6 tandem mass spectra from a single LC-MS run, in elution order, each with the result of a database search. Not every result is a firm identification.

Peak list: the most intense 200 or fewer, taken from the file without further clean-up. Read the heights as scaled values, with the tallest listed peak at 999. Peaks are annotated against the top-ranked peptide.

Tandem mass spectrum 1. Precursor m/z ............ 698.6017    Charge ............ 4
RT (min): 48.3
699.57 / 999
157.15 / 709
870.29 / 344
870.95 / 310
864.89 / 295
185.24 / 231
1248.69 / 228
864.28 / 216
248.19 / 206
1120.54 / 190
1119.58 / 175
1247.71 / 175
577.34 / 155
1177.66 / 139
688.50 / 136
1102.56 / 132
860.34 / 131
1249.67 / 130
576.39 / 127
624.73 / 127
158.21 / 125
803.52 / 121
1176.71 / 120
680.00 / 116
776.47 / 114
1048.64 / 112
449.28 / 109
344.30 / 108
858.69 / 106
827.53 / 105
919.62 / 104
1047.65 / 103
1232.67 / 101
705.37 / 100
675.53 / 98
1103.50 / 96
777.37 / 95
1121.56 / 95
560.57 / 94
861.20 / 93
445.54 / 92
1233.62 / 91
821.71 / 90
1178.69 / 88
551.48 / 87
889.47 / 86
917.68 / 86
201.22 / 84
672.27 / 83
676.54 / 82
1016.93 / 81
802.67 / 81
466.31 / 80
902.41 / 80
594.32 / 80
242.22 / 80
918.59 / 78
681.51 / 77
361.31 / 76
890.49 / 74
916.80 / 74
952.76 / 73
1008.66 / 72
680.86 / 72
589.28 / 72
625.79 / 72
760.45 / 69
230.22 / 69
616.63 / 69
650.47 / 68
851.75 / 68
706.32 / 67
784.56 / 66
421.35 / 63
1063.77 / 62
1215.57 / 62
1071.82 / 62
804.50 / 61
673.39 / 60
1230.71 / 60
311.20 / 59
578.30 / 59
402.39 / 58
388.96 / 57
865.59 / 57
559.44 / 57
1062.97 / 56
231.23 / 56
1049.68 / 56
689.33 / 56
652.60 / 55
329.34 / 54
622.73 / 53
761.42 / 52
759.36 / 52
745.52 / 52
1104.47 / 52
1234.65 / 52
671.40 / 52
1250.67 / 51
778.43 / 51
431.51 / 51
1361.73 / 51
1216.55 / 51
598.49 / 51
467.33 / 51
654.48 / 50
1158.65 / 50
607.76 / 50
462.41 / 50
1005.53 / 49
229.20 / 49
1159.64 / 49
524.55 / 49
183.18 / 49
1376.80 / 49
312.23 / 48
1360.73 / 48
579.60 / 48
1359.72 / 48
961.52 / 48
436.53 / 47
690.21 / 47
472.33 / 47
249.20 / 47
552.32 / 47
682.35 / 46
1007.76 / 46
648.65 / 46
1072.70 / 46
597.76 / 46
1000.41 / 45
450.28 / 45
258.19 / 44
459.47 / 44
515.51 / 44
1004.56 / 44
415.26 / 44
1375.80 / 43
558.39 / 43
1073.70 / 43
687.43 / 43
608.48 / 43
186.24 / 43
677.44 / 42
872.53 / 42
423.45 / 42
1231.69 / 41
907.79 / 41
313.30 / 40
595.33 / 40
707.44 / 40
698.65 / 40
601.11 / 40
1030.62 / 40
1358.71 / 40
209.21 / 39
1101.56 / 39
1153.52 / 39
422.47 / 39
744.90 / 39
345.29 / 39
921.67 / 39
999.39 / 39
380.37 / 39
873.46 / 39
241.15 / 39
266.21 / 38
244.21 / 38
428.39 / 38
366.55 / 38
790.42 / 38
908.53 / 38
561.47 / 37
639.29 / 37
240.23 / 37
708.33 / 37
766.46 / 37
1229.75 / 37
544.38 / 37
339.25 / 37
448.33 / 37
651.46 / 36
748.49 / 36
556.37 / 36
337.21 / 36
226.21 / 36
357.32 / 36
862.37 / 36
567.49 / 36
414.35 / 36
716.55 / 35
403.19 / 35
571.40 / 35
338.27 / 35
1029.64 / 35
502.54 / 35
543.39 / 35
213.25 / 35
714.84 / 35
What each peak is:
| m/z | ion |
|---|---|
| 248.19 | y2 |
| 361.31 | y3 |
| 462.41 | y4 |
| 576.39 | y5 |
| 675.53 | y6 |
| 803.52 | y7 |
| 402.39 | y7 2+ |
| 918.59 | y8 |
| 1047.65 | y9 |
| 1176.71 | y10 |
| 1247.71 | y11 |
| 1375.80 | y12 |
| 688.50 | y12 2+ |
| 802.67 | y14 2+ |
| 916.80 | y16 2+ |
| 1071.82 | y19 2+ |
| 1360.73 | y24 2+ |
| 185.24 | b2 |
| 650.47 | b6 |
| 889.47 | b8 |
| 230.22 | y2-H2O |
| 344.30 | y3-NH3 |
| 558.39 | y5-H2O |
| 1029.64 | y9-H2O |
| 1158.65 | y10-H2O |
| 1230.71 | y11-NH3 |
| 157.15 | a2 |
| 651.46 | b6 iso1 |
| 804.50 | y7 iso1 |
| 1231.69 | y11-NH3 iso1 |
Leading candidate: ALQEAHQQ(-nh3)ALDDLQAEEDKVNTLTK
ID confidence: tentative, 50%
Close rivals: ALQEAHQ(-nh3)QALDDLQAEEDKVNTLTK [doubtful, 20%]; another sequence or form [doubtful, 30%]

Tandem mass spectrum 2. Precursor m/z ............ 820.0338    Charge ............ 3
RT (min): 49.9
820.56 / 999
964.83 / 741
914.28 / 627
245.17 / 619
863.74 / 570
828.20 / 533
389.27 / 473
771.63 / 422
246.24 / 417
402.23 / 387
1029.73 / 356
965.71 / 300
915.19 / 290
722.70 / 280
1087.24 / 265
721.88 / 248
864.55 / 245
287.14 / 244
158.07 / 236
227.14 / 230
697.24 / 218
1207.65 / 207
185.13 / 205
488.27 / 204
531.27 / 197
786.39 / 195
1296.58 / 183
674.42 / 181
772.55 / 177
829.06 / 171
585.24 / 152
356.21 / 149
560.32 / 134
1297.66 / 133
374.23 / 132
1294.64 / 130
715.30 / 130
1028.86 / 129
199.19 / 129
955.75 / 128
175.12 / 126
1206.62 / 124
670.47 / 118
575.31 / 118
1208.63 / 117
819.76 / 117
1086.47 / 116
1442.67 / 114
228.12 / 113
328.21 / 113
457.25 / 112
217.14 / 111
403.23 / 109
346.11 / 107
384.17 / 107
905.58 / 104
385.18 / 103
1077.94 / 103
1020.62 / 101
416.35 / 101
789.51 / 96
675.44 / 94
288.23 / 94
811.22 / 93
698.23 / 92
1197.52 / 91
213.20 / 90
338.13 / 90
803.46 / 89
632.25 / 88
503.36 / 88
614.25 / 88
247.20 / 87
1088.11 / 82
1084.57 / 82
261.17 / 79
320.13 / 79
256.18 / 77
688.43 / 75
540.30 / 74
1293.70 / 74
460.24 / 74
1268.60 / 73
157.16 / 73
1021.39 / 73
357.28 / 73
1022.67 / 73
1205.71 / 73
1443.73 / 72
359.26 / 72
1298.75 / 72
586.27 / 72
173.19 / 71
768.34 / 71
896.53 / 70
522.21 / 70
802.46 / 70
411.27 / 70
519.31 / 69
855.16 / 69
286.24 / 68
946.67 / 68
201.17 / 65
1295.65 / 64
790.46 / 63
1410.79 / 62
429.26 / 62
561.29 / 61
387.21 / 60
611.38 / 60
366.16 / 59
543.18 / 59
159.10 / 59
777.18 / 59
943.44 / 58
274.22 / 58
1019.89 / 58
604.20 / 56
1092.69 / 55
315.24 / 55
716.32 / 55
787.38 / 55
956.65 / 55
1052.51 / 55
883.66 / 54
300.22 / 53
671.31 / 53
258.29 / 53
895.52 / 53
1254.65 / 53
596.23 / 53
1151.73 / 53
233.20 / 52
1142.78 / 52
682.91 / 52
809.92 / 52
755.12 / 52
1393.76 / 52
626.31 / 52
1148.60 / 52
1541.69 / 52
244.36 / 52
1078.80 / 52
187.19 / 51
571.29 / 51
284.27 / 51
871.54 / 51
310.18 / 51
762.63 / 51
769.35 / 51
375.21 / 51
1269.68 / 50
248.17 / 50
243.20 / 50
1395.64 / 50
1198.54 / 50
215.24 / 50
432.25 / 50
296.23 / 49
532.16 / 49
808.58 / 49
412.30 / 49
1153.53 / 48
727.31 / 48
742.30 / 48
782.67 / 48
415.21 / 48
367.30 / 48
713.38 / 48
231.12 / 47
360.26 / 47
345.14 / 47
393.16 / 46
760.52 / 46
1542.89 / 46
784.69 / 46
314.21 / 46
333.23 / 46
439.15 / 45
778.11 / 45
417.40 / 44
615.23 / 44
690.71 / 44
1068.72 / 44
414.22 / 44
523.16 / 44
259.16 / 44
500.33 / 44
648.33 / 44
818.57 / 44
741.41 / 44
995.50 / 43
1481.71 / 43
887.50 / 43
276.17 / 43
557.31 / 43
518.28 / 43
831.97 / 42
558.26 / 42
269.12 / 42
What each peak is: nothing assigned
Leading candidate: unidentified

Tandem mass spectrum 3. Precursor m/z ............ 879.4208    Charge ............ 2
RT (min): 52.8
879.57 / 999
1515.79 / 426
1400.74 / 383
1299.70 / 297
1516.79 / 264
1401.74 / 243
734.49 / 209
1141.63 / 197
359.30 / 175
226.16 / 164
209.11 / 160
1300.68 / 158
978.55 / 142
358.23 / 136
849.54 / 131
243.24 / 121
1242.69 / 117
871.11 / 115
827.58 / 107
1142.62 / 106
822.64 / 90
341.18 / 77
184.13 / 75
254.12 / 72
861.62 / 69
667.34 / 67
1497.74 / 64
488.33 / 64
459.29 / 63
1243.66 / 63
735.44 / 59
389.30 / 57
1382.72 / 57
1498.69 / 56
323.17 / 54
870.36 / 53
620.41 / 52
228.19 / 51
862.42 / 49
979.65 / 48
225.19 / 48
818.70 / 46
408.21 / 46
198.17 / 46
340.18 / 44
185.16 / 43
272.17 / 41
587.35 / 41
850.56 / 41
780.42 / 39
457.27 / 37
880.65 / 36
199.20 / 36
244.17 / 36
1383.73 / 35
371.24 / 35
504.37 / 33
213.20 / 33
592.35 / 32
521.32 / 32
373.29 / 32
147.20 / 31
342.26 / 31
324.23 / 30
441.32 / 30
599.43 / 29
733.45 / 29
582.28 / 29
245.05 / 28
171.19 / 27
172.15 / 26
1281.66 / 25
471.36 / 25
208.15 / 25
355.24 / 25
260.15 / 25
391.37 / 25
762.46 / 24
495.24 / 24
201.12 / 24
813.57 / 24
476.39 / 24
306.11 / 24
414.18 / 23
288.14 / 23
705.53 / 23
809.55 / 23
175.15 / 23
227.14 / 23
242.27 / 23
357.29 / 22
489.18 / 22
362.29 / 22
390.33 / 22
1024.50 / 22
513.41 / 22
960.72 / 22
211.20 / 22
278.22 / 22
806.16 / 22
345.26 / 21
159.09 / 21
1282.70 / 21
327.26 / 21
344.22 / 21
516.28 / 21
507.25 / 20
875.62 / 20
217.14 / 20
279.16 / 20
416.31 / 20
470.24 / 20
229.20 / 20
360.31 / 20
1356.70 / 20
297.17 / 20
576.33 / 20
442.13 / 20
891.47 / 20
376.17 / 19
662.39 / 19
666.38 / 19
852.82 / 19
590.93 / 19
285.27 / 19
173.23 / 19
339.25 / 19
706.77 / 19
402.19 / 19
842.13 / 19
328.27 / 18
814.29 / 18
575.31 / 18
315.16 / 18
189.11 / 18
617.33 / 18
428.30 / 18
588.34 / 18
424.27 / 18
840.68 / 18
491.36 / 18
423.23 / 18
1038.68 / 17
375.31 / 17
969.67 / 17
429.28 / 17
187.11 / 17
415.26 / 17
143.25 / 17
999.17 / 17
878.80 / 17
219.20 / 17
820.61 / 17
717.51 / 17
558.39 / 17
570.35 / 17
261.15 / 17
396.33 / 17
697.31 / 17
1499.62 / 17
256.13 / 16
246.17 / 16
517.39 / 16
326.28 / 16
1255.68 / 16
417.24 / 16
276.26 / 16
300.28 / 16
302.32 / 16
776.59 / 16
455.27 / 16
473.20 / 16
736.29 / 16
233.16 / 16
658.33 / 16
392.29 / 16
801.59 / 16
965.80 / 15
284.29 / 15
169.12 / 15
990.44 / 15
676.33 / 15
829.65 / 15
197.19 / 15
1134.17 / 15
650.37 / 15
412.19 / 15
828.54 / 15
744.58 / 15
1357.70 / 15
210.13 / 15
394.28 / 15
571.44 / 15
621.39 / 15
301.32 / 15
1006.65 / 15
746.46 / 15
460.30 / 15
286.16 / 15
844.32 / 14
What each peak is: nothing assigned
Leading candidate: unknown

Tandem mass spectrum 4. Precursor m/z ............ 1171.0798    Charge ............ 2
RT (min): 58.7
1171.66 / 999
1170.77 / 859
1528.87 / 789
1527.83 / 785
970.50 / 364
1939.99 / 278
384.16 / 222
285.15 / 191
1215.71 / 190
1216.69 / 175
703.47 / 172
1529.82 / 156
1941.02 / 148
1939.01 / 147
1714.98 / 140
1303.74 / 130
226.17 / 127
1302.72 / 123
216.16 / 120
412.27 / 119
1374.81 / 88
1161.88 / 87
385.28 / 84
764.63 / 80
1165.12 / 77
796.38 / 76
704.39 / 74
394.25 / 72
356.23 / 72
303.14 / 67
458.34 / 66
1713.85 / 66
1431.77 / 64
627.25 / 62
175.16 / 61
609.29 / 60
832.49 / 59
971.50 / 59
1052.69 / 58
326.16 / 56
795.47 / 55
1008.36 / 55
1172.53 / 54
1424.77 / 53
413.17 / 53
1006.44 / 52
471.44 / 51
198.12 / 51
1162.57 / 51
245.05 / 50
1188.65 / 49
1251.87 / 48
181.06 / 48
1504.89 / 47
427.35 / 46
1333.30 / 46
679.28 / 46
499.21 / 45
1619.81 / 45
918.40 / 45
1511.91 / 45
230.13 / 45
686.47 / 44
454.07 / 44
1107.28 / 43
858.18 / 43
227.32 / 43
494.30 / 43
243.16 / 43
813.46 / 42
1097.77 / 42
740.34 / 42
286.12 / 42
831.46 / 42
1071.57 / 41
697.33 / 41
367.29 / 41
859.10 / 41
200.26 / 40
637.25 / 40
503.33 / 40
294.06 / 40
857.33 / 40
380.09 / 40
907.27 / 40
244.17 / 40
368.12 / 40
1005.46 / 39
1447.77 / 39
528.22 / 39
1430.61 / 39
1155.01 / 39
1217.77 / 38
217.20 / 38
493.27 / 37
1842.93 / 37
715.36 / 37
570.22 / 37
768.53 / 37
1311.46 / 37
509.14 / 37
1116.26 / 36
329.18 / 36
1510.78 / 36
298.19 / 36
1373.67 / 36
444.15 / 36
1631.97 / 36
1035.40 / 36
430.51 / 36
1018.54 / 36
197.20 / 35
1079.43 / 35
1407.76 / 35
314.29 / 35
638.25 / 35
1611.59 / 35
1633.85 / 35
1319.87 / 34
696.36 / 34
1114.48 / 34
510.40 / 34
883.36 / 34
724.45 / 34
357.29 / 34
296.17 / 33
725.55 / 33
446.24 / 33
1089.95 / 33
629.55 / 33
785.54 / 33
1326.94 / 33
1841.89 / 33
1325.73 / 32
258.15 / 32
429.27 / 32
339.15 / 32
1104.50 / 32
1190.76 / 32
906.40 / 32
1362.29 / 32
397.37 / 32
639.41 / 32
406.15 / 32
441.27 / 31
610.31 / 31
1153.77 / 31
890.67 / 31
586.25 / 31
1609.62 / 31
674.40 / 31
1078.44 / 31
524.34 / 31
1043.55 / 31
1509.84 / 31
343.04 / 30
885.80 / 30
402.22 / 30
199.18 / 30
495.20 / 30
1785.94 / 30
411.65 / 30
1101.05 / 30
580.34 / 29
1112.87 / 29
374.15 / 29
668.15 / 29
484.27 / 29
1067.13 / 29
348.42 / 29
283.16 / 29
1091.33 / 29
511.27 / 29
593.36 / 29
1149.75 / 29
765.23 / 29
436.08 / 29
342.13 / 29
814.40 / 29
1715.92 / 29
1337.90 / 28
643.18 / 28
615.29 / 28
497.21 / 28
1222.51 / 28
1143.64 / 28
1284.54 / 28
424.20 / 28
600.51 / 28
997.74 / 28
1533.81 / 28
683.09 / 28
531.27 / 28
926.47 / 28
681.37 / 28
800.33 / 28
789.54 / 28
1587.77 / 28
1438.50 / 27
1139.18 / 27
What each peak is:
| m/z | ion |
|---|---|
| 175.16 | y1 |
| 493.27 | y5 |
| 703.47 | y7 |
| 832.49 | y8 |
| 1216.69 | y12 |
| 1303.74 | y13 |
| 1374.81 | y14 |
| 1431.77 | y15 |
| 1528.87 | y16 |
| 1714.98 | y17 |
| 1785.94 | y18 |
| 1939.99 | y20 |
| 970.50 | y20 2+ |
| 216.16 | b2 |
| 303.14 | b3 |
| 402.22 | b4 |
| 813.46 | b8 |
| 1509.84 | b16 |
| 686.47 | y7-NH3 |
| 1510.78 | y16-H2O |
| 198.12 | b2-H2O |
| 285.15 | b3-H2O |
| 384.16 | b4-H2O |
| 795.47 | b8-H2O |
| 796.38 | b8-NH3 |
| 785.54 | a8 |
| 704.39 | y7 iso1 |
| 1217.77 | y12 iso1 |
| 1529.82 | y16 iso1 |
| 1715.92 | y17 iso1 |
| 1941.02 | y20 iso1 |
Leading candidate: SQSVPGAWPGASPLSSQ(deam)PLSGSSR
ID confidence: doubtful, 25%
Close rivals: SQSVPGAWPGASPLSSQPLSGSSR as its M+1 isotope [doubtful, 10%]; another sequence or form [leaning, 65%]

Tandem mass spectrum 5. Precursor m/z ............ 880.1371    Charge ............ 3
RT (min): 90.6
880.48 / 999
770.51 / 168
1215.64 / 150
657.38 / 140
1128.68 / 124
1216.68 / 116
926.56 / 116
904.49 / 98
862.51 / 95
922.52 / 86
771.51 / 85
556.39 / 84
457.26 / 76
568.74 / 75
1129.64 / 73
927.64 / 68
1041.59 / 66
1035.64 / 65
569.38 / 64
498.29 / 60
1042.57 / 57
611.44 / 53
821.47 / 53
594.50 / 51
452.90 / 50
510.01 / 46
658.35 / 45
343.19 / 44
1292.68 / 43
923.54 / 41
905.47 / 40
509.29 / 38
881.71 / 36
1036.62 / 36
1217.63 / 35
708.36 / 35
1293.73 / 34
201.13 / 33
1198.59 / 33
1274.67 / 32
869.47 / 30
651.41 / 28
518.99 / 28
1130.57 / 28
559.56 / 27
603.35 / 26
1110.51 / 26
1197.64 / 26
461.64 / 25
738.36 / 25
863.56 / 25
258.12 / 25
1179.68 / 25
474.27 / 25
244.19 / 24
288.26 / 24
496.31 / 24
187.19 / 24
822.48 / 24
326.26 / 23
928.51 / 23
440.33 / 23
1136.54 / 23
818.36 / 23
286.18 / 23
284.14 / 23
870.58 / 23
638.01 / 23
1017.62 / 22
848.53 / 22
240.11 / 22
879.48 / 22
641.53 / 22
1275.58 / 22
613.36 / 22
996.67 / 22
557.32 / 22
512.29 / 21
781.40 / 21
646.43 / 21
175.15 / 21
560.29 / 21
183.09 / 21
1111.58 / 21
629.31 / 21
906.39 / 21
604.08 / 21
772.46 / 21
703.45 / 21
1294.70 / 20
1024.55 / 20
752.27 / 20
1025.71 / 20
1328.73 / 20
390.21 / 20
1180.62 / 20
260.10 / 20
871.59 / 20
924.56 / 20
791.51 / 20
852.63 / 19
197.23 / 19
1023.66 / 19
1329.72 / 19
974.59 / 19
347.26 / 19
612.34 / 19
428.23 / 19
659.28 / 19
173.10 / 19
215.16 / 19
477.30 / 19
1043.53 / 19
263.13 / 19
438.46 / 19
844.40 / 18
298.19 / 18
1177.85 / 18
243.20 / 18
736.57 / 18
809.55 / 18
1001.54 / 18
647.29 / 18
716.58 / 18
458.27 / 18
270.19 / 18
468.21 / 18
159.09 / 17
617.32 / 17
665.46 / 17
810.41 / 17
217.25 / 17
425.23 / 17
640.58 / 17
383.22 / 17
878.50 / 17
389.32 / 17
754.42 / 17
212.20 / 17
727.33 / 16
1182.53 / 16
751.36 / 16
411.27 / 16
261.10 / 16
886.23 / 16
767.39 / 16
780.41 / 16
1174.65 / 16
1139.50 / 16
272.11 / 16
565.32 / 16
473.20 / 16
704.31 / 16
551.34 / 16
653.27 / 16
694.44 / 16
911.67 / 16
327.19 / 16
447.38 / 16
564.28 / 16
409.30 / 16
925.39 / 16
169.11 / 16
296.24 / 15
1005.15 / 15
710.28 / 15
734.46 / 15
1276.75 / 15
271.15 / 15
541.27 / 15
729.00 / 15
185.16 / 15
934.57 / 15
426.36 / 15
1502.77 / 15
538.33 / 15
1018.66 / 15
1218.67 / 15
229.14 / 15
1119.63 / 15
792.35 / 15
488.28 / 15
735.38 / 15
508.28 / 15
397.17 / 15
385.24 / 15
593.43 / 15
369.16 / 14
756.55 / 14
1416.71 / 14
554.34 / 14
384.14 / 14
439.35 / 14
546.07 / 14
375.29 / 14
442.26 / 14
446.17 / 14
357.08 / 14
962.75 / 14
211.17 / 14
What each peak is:
| m/z | ion |
|---|---|
| 286.18 | y2 |
| 343.19 | y3 |
| 457.26 | y4 |
| 556.39 | y5 |
| 657.38 | y6 |
| 770.51 | y7 |
| 869.47 | y8 |
| 926.56 | y9 |
| 1041.59 | y10 |
| 1128.68 | y11 |
| 1215.64 | y12 |
| 1328.73 | y13 |
| 1502.77 | y15 |
| 211.17 | b2 |
| 397.17 | b4 |
| 496.31 | b5 |
| 611.44 | b6 |
| 708.36 | b7 |
| 821.47 | b8 |
| 922.52 | b9 |
| 1035.64 | b10 |
| 538.33 | y5-H2O |
| 1197.64 | y12-H2O |
| 904.49 | b9-H2O |
| 1017.62 | b10-H2O |
| 458.27 | y4 iso1 |
| 557.32 | y5 iso1 |
| 612.34 | b6 iso1 |
| 658.35 | y6 iso1 |
| 771.51 | y7 iso1 |
| 822.48 | b8 iso1 |
| 905.47 | b9-H2O iso1 |
| 923.54 | b9 iso1 |
| 927.64 | y9 iso1 |
| 1018.66 | b10-H2O iso1 |
| 1036.62 | b10 iso1 |
| 1129.64 | y11 iso1 |
| 1216.68 | y12 iso1 |
| 1329.72 | y13 iso1 |
Leading candidate: IPADVDPLTITSSLSSDGVLTVNGPR(me)
ID confidence: leaning, 80%
Close rivals: another sequence or form [doubtful, 20%]

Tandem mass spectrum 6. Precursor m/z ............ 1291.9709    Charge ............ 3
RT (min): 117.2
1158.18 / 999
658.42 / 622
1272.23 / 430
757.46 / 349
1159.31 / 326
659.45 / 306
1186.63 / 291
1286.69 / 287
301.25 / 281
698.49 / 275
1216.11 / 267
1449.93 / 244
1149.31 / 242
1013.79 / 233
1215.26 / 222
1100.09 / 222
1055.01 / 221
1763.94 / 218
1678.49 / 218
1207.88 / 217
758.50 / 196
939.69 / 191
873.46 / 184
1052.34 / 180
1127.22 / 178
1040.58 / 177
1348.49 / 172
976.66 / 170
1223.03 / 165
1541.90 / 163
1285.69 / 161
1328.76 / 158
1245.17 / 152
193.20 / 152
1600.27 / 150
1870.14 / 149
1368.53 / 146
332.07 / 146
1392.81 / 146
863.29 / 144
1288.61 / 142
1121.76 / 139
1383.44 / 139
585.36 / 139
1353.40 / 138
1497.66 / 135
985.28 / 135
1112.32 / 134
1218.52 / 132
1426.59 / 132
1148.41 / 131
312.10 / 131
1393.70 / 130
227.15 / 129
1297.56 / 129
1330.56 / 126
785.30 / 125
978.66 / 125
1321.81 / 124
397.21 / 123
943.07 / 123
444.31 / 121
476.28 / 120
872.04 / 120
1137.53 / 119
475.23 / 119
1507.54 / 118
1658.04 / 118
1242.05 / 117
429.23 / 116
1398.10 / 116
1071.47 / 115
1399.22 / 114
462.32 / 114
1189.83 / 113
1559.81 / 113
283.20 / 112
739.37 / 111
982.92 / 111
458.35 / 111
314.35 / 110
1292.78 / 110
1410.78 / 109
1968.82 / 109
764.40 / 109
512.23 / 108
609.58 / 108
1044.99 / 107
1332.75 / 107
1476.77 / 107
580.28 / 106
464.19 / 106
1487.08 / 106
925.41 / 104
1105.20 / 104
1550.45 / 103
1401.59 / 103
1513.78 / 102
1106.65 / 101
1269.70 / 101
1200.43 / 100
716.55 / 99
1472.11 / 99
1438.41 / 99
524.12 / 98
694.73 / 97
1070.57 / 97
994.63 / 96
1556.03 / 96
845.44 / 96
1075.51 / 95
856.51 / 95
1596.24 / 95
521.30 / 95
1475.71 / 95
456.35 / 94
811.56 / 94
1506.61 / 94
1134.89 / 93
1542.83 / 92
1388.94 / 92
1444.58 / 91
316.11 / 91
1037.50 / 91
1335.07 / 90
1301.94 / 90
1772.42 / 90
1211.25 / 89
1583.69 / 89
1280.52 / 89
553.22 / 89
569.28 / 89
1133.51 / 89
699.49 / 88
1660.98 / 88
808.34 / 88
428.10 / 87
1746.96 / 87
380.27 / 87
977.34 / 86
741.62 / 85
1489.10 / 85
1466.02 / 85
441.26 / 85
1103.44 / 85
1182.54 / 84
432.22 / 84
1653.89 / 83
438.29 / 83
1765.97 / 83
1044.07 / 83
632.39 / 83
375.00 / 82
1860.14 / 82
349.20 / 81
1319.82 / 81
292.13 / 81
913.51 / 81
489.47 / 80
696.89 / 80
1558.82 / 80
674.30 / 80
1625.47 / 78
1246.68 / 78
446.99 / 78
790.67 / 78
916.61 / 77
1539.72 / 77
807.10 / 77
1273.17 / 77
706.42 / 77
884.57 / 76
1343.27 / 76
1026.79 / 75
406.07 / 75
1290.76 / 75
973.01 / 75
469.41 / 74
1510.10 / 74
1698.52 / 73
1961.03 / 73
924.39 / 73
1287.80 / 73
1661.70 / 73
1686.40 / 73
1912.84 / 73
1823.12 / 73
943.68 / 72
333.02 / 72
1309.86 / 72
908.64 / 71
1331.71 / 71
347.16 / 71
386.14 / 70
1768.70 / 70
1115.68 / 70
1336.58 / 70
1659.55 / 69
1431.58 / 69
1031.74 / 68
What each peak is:
| m/z | ion |
|---|---|
| 347.16 | y3 |
| 462.32 | y4 |
| 658.42 | y6 |
| 757.46 | y7 |
| 1285.69 | y11 |
| 1513.78 | y13 |
| 1660.98 | y14 |
| 1961.03 | y17 |
| 1044.99 | y18 2+ |
| 1158.18 | y20 2+ |
| 1272.23 | y22 2+ |
| 1328.76 | y23 2+ |
| 1449.93 | y25 2+ |
| 1506.61 | y26 2+ |
| 1541.90 | y27 2+ |
| 349.20 | b3 |
| 406.07 | b4 |
| 521.30 | b5 |
| 863.29 | b9 |
| 1218.52 | b12 |
| 1559.81 | b15 |
| 1071.47 | b11-H2O |
| 884.57 | b17-H2O 2+ |
| 193.20 | a2 |
| 659.45 | y6 iso1 |
| 758.50 | y7 iso1 |
Leading candidate: GYQGDPSSALLELLDPEQN(deam)ANFLDHYLDVPVDLSK
ID confidence: doubtful, 35%
Close rivals: GYQGDPSSALLELLDPEQNAN(deam)FLDHYLDVPVDLSK [doubtful, 30%]; GYQGDPSSALLELLDPEQ(deam)NANFLDHYLDVPVDLSK [doubtful, 20%]; another sequence or form [doubtful, 15%]

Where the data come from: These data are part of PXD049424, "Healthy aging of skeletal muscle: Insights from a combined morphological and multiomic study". In terms of species, the sample is from Homo sapiens. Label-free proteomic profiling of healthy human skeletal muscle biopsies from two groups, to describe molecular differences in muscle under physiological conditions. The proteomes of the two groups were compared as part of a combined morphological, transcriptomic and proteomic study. Experimental condition: material: skeletal muscle biopsy; clinical group: healthy (no neuromuscular disorder); extract: whole tissue protein lysate, tryptic digest. The protease here was trypsin. Fragmentation: HCD; instrument: Orbitrap Fusion Lumos. Fragment masses are of low resolution, good to about 0.5 m/z.